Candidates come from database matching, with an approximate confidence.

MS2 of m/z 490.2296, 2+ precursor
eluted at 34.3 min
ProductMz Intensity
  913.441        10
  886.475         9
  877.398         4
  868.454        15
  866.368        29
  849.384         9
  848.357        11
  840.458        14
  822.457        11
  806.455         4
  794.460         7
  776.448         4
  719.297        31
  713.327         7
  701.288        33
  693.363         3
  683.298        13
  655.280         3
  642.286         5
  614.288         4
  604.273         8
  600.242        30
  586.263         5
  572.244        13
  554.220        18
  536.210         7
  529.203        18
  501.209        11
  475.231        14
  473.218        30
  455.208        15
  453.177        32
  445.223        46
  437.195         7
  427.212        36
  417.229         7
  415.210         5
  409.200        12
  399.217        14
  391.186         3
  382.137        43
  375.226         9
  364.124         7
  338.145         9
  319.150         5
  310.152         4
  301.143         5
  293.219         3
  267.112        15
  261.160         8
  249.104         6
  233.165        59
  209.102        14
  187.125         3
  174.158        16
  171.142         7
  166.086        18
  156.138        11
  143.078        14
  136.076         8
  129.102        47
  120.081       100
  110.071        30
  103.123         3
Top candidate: LFDEHATF (0.99)
PTMs: none
Chemical formula: C46H62N10O14
Theoretical neutral mass: 978.4447 Da
Mass error: -0.1 ppm
Matched intensity: 47%
Precursor neutral mass: 978.445 Da
Stretches of unproven order: none
Fragment assignments: {"imm(F)": 120.081, "a2": 233.165, "int(DEH)": 382.137, "y6-H2O": 701.288, "int(DEHA)": 453.177, "y6": 719.297, "imm(H)": 110.071, "y7": 866.368, "y1": 166.086, "int(FDEH)": 529.203, "y4": 475.231, "y7-H2O": 848.357, "int(EHA)": 338.145, "b2": 261.160, "y5": 604.273, "b6": 713.327, "int(DEH-H2O)": 364.124, "y5-H2O": 586.263, "b5": 642.286, "int(HAT)": 310.152}

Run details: The protein sample was treated with trypsin for digestion.